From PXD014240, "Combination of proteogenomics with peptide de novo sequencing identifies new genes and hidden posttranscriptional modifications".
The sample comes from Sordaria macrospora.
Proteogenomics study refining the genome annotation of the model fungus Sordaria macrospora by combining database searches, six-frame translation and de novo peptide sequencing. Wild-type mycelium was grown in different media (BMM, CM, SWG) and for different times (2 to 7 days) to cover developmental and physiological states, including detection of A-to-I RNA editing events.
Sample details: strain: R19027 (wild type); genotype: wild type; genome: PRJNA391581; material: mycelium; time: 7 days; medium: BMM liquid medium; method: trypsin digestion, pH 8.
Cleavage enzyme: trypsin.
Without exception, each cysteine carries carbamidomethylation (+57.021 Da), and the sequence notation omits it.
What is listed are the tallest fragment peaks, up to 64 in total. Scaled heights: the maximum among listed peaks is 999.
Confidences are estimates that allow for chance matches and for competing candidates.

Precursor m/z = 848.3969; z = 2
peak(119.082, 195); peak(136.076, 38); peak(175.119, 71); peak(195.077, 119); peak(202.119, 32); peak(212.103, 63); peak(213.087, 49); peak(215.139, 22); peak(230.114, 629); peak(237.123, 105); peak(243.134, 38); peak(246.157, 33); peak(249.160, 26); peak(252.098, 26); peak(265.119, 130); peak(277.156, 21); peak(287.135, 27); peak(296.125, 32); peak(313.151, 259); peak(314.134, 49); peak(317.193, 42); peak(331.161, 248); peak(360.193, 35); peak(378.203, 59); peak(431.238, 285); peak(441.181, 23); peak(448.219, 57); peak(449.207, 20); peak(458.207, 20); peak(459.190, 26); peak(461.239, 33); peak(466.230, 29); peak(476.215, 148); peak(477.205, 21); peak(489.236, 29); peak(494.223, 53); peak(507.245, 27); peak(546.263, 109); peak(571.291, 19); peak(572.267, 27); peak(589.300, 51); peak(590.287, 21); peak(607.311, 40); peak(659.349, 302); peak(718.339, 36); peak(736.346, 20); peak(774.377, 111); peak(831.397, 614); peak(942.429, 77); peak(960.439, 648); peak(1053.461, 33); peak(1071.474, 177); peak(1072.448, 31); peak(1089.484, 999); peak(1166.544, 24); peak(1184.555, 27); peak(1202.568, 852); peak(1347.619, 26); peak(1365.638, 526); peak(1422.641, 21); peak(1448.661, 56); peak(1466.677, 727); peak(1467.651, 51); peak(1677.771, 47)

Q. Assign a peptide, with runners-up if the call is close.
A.
* TQTYLEEGDLDNAAR: very strong

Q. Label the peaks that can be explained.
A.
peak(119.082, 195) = ?; peak(136.076, 38) = imm. Y; peak(175.119, 71) = y1; peak(195.077, 119) = ?; peak(202.119, 32) = a2; peak(212.103, 63) = b2-H2O; peak(213.087, 49) = b2-NH3; peak(215.139, 22) = internal-LE-CO; peak(230.114, 629) = b2; peak(237.123, 105) = internal-TY-CO; peak(243.134, 38) = internal-LE; peak(246.157, 33) = y2; peak(249.160, 26) = internal-YL-CO; peak(252.098, 26) = ?; peak(265.119, 130) = internal-TY; peak(277.156, 21) = internal-YL; peak(287.135, 27) = ?; peak(296.125, 32) = ?; peak(313.151, 259) = b3-H2O; peak(314.134, 49) = b3-NH3; peak(317.193, 42) = y3; peak(331.161, 248) = b3; peak(360.193, 35) = internal-TYL-H2O; peak(378.203, 59) = internal-TYL; peak(431.238, 285) = y4; peak(441.181, 23) = ?; peak(448.219, 57) = ?; peak(449.207, 20) = ?; peak(458.207, 20) = ?; peak(459.190, 26) = ?; peak(461.239, 33) = ?; peak(466.230, 29) = a4; peak(476.215, 148) = b4-H2O; peak(477.205, 21) = ?; peak(489.236, 29) = ?; peak(494.223, 53) = b4; peak(507.245, 27) = internal-TYLE; peak(546.263, 109) = y5; peak(571.291, 19) = ?; peak(572.267, 27) = ?; peak(589.300, 51) = b5-H2O; peak(590.287, 21) = b5-NH3; peak(607.311, 40) = b5; peak(659.349, 302) = y6; peak(718.339, 36) = b6-H2O; peak(736.346, 20) = b6; peak(774.377, 111) = y7; peak(831.397, 614) = y8; peak(942.429, 77) = y9-H2O; peak(960.439, 648) = y9; peak(1053.461, 33) = ?; peak(1071.474, 177) = y10-H2O; peak(1072.448, 31) = y10-NH3; peak(1089.484, 999) = y10; peak(1166.544, 24) = ?; peak(1184.555, 27) = y11-H2O; peak(1202.568, 852) = y11; peak(1347.619, 26) = y12-H2O; peak(1365.638, 526) = y12; peak(1422.641, 21) = ?; peak(1448.661, 56) = y13-H2O; peak(1466.677, 727) = y13; peak(1467.651, 51) = ?; peak(1677.771, 47) = ?

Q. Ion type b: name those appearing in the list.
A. b2, b3, b4, b5 and b6.

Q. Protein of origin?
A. MICOS complex subunit MIC60 (SMACR_01581, A0A8S9A589), residues 625 to 639.

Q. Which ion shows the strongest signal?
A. You are looking at y10 at m/z 1089.484, which corresponds to the last 10 residues (EEGDLDNAAR), charge 1+.